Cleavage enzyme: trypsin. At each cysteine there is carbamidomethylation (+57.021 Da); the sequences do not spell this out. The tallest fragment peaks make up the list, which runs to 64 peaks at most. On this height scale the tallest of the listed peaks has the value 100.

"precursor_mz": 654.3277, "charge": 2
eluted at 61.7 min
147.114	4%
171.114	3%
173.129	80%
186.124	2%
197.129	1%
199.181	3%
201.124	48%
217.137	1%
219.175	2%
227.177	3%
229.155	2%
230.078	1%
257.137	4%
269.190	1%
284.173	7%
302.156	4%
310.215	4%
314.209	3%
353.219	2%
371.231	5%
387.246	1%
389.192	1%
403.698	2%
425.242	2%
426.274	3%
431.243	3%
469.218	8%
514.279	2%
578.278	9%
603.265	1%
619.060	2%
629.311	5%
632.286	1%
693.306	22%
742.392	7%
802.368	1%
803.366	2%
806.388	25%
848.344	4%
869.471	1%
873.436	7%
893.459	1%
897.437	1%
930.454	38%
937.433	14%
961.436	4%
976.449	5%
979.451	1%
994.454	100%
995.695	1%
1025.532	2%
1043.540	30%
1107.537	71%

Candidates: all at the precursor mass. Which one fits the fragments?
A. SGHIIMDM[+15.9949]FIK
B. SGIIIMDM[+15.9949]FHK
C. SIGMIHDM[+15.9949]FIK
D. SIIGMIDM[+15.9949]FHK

Final answer: D, SIIGMIDM[+15.9949]FHK. Matched b and y ions by option: 1 for A, 8 for B, 6 for C and 14 for D.

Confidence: 99%
Peak identities: y1 147.11 | internal-IG 171.11 | a2 173.13 | internal-II-28 199.18 | b2 201.12 | internal-II 227.18 | y2 284.17 | internal-IGM 302.16 | b3 314.21 | b4-18 353.22 | b4 371.23 | y6^2 403.70 | y3 431.24 | y7^2 469.22 | y4-64 514.28 | y4 578.28 | y5-64 629.31 | y5 693.31 | y6-64 742.39 | y6 806.39 | y7-64 873.44 | y8-64 930.45 | y7 937.43 | y8-18 976.45 | y8 994.45 | y9-64 1043.54 | y9 1107.54